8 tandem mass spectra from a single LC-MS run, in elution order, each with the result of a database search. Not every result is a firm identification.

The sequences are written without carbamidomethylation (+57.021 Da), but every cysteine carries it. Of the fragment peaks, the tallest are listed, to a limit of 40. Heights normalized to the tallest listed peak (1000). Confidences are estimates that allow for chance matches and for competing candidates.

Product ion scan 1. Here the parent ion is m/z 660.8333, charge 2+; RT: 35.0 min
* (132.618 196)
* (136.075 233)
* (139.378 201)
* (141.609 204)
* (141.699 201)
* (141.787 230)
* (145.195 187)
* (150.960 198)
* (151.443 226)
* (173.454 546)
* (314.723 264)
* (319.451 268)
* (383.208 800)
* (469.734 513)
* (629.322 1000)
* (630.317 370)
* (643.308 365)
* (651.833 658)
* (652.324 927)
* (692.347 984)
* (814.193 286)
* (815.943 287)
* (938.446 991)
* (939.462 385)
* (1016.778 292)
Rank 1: no reliable match

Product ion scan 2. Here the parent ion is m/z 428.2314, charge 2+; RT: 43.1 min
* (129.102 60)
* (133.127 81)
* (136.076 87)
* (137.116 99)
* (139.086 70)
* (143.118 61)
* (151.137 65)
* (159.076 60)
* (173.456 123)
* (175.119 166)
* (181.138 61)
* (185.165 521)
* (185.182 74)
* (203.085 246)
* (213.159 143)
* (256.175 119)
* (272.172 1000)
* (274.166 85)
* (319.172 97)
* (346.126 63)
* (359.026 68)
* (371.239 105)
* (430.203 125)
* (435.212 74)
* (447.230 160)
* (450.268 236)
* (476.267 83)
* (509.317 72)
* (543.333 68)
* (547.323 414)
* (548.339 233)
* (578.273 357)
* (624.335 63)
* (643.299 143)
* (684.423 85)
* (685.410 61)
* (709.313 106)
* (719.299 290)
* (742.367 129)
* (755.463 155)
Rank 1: IVEEETK[Label:13C(6)15N(2)] 0.45
Explained peaks: 137.116 is y(1)-18, 185.165 is a(2), 213.159 is b(2), 256.175 is y(2), 643.299 is y(5), 742.367 is y(6)

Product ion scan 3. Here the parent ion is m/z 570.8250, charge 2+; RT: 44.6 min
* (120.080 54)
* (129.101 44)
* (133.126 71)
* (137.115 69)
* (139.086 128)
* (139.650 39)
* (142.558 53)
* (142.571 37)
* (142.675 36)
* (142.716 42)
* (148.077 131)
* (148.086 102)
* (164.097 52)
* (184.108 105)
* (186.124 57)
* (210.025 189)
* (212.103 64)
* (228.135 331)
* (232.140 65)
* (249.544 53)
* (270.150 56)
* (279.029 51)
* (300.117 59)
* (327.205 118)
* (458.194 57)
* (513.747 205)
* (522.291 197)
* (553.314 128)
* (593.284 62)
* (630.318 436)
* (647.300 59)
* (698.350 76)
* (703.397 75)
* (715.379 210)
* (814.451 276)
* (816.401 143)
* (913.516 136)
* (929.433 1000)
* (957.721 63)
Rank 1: INVVNNHQAK[Label:2H(4)] 0.60
Explained peaks: 133.126 is y(1)-18, 228.135 is b(2), 327.205 is b(3), 698.350 is y(6)-17, 715.379 is y(6), 814.451 is y(7), 913.516 is y(8)

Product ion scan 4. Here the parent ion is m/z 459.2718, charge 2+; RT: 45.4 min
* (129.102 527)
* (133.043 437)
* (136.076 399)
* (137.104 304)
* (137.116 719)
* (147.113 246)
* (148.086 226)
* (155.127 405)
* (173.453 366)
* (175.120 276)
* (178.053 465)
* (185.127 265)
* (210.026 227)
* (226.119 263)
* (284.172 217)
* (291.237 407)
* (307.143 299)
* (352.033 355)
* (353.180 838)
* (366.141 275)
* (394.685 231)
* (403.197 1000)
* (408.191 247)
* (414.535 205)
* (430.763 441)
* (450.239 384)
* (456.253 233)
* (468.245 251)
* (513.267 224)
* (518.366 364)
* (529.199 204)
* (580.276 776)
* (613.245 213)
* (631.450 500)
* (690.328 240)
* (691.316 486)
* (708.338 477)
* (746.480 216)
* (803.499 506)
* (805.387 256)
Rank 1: GGGDLNLK[Label:13C(6)15N(2)]K[Label:13C(6)15N(2)] 0.99
Calculated monoisotopic mass: 916.5313 Da; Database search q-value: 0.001; Taxon: Homo sapiens; Order taken from the database: N6-L7
Explained peaks: 137.116 is y(1)-18, 155.127 is y(1), 291.237 is y(2), 430.763 is y(8)^2+, 518.366 is y(4), 631.450 is y(5), 746.480 is y(6), 803.499 is y(7)

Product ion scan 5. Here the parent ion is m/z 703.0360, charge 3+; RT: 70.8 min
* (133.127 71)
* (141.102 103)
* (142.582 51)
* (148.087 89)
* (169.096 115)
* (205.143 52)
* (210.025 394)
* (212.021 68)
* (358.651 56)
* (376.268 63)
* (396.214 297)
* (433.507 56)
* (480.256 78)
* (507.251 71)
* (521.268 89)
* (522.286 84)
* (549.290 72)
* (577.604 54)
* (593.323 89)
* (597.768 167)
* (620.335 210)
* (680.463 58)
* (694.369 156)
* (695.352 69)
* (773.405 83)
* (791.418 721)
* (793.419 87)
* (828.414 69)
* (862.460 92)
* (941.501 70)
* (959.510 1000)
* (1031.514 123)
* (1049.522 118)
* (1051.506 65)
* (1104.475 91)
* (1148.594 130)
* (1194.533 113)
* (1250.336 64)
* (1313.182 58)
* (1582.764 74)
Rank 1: VK[Label:2H(4)]DMAAPGTSSVPAPTAGNAEK[Label:2H(4)] 0.90
Calculated monoisotopic mass: 2106.0867 Da; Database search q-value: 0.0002; Taxon: Homo sapiens; Order taken from the database: V1-A5, P7-S11, G18-K22
Explained peaks: 133.127 is y(1)-18, 141.102 is int AP-28, 169.096 is int AP, 396.214 is y(8)^2+, 480.256 is y(10)^2+, 522.286 is y(5), 549.290 is b(5), 593.323 is y(6), 620.335 is b(6), 694.369 is y(7), 773.405 is y(8)-18, 791.418 is y(8), 793.419 is b(17)^2+, 862.460 is y(9), 941.501 is y(10)-18, 959.510 is y(10), 1031.514 is b(11)-18, 1049.522 is b(11), 1148.594 is b(12)

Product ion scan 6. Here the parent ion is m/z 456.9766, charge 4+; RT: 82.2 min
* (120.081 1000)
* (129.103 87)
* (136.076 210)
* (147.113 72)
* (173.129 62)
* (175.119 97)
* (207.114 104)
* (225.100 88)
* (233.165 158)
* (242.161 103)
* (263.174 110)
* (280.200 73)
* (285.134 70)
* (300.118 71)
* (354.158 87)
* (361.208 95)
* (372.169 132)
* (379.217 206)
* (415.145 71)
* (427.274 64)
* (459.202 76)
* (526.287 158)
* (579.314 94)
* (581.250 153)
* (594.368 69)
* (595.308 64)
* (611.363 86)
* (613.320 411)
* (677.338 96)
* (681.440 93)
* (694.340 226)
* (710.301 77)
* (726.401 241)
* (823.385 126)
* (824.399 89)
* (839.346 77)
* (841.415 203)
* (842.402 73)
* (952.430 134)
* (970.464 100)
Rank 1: FLR[Label:13C(6)15N(4)]PSDDEELSFHSK[Label:13C(6)15N(2)] 0.99
Calculated monoisotopic mass: 1823.8809 Da; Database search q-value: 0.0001; Taxon: Homo sapiens; Order taken from the database: F1-R3, P4-S5, S14-K15
Explained peaks: 120.081 is imm F, 225.100 is int HS, 233.165 is a(2), 242.161 is y(2), 285.134 is int FH, 354.158 is int SFH-18, 361.208 is y(3)-18, 372.169 is int SFH, 379.217 is y(3), 427.274 is b(3), 459.202 is int SFHS, 526.287 is y(4), 595.308 is y(5)-18, 611.363 is b(5), 613.320 is y(5), 726.401 is y(6), 823.385 is b(7)-18, 824.399 is b(7)-17, 841.415 is b(7), 952.430 is b(8)-18, 970.464 is b(8)

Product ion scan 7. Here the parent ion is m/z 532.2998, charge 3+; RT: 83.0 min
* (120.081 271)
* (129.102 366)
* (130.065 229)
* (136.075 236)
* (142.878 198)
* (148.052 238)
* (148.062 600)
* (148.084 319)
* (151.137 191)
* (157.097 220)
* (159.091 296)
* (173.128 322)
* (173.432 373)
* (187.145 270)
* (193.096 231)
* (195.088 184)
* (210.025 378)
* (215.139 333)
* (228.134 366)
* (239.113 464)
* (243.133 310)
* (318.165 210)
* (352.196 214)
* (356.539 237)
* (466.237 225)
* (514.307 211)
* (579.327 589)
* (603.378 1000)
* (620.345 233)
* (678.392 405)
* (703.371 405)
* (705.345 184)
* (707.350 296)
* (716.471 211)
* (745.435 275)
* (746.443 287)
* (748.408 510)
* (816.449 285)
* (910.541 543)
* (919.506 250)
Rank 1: VGSLDNVGHLPAGGAVK[Label:2H(4)] 0.85
Calculated monoisotopic mass: 1593.8777 Da; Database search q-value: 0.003; Taxon: Homo sapiens; Order taken from the database: S3-V7, G8-H9, P11-V16
Explained peaks: 129.102 is a(2), 151.137 is y(1), 157.097 is b(2), 228.134 is int GAV, 603.378 is y(7), 716.471 is y(8), 748.408 is y(16)^2+, 910.541 is y(10)

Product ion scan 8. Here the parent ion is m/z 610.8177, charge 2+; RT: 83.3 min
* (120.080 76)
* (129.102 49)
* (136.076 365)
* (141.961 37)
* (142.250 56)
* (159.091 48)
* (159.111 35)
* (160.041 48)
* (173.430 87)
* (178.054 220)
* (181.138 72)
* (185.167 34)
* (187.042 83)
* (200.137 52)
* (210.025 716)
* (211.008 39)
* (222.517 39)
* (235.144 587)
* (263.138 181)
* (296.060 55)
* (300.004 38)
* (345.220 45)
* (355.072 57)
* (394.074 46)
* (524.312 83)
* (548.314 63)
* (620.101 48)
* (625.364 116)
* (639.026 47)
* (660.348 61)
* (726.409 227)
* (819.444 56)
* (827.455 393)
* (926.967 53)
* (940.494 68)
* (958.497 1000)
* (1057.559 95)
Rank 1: YVMTTTTLER[Label:13C(6)] 0.99
Calculated monoisotopic mass: 1219.6214 Da; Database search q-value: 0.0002; Taxon: Homo sapiens; Order taken from the database: T7-E9
Explained peaks: 136.076 is imm Y, 181.138 is y(1), 235.144 is a(2), 263.138 is b(2), 524.312 is y(4), 625.364 is y(5), 726.409 is y(6), 827.455 is y(7), 940.494 is y(8)-18, 958.497 is y(8), 1057.559 is y(9)

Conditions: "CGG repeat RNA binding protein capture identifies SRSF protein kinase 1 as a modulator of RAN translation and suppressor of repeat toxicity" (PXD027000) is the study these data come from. The sample was sourced from Homo sapiens. Protein cleavage by trypsin. Note that the data were acquired on Orbitrap Fusion with HCD fragmentation.